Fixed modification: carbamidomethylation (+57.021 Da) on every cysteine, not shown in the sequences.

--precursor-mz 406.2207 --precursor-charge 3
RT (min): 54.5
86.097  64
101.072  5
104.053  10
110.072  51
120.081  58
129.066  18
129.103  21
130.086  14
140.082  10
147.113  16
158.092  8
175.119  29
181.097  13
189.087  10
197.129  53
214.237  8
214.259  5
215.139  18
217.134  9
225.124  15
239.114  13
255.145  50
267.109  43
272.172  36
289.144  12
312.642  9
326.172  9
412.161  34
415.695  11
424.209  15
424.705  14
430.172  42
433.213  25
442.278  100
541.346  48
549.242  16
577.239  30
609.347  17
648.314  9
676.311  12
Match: HEYFVVGIPR
Confidence in the match: 99%
Modified residues: none
Molecular formula: C58H85N15O14
Calculated monoisotopic mass: 1215.6400 Da
Error: +0.2 ppm
Matched intensity: 66%
Cleavages seen: 7 of 9
Protein: Integrin alpha-2 domain-containing protein (DPMN_058602, A0A9D4C2H5)
Species: Dreissena polymorpha
Marked peaks: 86.097 = Imm-L/I, 110.072 = Imm-H, 120.081 = Imm-F, 158.092 = y(1)-NH3, 175.119 = y(1), 239.114 = a(2), 255.145 = y(2)-NH3, 267.109 = b(2), 272.172 = y(2), 412.161 = b(3)-H2O, 430.172 = b(3), 442.278 = y(4), 541.346 = y(5), 549.242 = a(4), 577.239 = b(4), 648.314 = a(5), 676.311 = b(5)

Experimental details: The origin of the sample is Dreissena polymorpha. The peptides result from digestion with trypsin. The measurements were made on Q Exactive HF.